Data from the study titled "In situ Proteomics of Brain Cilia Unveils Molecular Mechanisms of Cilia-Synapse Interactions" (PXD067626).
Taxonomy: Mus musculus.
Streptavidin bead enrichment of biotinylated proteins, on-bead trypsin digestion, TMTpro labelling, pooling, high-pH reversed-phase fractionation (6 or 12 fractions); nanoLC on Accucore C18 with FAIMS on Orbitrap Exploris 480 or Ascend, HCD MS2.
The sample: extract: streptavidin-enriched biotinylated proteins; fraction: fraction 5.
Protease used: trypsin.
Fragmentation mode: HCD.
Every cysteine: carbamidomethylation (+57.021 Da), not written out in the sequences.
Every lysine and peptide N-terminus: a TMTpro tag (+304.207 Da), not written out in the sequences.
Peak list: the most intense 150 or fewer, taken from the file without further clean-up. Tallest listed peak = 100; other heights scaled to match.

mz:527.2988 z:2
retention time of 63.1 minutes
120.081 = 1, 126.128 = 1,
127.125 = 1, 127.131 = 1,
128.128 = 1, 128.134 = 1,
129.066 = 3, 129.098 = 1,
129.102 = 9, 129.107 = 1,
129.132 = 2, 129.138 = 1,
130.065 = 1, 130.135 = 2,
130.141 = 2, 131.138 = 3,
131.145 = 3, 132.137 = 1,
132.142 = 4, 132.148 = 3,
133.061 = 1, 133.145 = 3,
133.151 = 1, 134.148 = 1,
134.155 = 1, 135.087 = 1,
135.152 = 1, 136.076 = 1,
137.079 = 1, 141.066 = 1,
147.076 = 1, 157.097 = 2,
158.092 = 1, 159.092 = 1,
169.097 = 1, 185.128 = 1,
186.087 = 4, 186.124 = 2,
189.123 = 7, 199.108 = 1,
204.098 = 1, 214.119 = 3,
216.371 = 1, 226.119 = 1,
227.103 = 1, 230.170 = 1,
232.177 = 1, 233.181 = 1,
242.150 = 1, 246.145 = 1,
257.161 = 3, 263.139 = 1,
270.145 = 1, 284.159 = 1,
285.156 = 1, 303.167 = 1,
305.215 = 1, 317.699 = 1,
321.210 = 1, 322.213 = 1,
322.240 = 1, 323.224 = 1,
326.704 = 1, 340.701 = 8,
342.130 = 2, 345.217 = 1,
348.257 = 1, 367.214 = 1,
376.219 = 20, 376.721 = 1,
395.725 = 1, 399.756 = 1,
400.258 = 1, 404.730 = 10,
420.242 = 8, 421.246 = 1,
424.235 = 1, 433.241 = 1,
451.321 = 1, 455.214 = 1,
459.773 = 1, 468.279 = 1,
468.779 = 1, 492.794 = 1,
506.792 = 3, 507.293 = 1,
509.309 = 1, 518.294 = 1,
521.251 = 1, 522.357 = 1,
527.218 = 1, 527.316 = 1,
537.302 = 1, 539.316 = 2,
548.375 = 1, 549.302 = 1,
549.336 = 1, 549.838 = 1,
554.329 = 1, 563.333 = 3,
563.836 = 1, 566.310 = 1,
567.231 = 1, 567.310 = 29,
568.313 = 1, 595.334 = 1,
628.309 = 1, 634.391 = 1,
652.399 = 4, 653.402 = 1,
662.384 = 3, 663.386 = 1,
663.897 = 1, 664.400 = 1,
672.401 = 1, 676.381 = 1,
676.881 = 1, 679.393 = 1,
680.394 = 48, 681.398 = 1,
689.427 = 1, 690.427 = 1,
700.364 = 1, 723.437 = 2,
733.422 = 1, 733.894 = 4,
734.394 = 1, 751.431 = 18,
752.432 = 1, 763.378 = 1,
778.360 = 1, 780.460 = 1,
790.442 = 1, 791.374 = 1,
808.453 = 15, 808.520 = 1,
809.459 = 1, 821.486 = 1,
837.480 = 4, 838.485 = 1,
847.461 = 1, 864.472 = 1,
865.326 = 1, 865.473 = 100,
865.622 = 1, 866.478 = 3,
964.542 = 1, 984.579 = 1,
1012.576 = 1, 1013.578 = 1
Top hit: DFLAGGVA, 99%
PTMs: only the fixed ones; Formula: C42[13C]7H77N9[15N]2O14; Calculated mass: 1052.5827 Da; Bonds covered: 7 of 7; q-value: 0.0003; Taxon: Mus musculus; Observed mass: 1052.583 Da; Peptide ends: one end was not made by the enzyme; Residues whose order the peaks leave open: none
Ions assigned: Imm-F = 120.081, reporter ion = 126.128, reporter ion = 127.125, reporter ion = 127.131, reporter ion = 128.128, reporter ion = 128.134, internal AG = 129.066, internal GV-CO = 129.102, reporter ion = 129.132, reporter ion = 129.138, reporter ion = 130.135, reporter ion = 130.141, reporter ion = 131.138, reporter ion = 131.145, reporter ion = 132.137, reporter ion = 132.142, reporter ion = 132.148, reporter ion = 133.145, reporter ion = 133.151, reporter ion = 134.148, reporter ion = 134.155, reporter ion = 135.152, internal GV = 157.097, internal LA = 185.128, internal AGG = 186.087, y2+ = 189.123, internal GGV = 214.119, internal LAG = 242.150, y3+ = 246.145, y4-H2O+ = 285.156, y4+ = 303.167, intact tag = 305.215, b1+ = 420.242, b1+ M+1 = 421.246, parent-H2O++ = 518.294, a2+ = 539.316, b2-H2O+ = 549.302, b2+ = 567.310, b2+ M+1 = 568.313, a3+ = 652.399, a3+ M+1 = 653.402, b3-H2O+ = 662.384, b3-H2O+ M+1 = 663.386, b3+ = 680.394, b3+ M+1 = 681.398, a4+ = 723.437, b4-H2O+ = 733.422, b4+ = 751.431, b4+ M+1 = 752.432, a5+ = 780.460, b5-H2O+ = 790.442, b5+ = 808.453, b5+ M+1 = 809.459, a6+ = 837.480, a6+ M+1 = 838.485, b6-H2O+ = 847.461, b6+ = 865.473, b6+ M+1 = 866.478, b7+ = 964.542